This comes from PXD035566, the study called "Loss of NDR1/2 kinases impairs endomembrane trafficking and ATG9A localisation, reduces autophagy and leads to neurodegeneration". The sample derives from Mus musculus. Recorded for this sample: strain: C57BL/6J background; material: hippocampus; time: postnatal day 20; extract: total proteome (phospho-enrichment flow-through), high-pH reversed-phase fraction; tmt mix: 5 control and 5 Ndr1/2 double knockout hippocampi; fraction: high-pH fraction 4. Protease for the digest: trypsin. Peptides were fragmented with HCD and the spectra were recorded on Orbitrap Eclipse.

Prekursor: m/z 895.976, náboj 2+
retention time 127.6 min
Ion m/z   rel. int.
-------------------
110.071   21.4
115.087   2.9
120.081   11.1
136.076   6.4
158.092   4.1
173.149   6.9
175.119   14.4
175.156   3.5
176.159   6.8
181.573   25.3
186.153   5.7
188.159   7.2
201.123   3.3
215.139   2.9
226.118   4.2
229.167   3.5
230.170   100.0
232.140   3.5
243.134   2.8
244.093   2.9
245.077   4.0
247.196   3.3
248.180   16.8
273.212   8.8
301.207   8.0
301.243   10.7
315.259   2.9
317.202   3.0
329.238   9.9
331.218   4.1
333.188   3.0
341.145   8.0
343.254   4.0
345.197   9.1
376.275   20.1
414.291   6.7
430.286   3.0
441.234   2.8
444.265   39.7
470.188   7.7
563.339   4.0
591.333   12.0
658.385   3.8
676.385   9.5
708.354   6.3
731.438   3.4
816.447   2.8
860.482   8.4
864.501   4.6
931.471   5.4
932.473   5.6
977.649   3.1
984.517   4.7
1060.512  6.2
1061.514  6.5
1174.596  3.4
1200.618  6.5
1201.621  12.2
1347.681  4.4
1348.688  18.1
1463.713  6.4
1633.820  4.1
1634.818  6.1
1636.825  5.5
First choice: [TMT6plex]-VDFPQDQ[Deamidated]LATLTGR [99%]
Modifications: a TMT 6/10/11-plex tag on the N-terminus and deamidation on Q7
Elemental formula: C76[13C]4H128N19[15N]O26
Calculated monoisotopic mass: 1789.9413 Da
Backbone bonds with an ion: 9 of 13
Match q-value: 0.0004
Measured neutral mass: 1789.937 Da
Residues whose order the peaks leave open: P4-Q5, L8-L11
Fragment ions:
m/z 230.170: whole tag
m/z 444.265: b2
m/z 175.119: y1
m/z 591.333: b3
m/z 120.081: imm F
m/z 301.243: a1
m/z 329.238: b1
m/z 860.482: y8
m/z 341.145: internal-PQD
m/z 470.188: internal-PQDQ[Deamidated]
m/z 1200.618: y11
m/z 1061.514: b7 isotope
m/z 1060.512: b7
m/z 932.473: b6 isotope
m/z 931.471: b6
m/z 1347.681: y12
m/z 158.092: y1-NH3
m/z 563.339: a3
m/z 232.140: y2
m/z 731.438: y7
m/z 333.188: y3
m/z 816.447: b5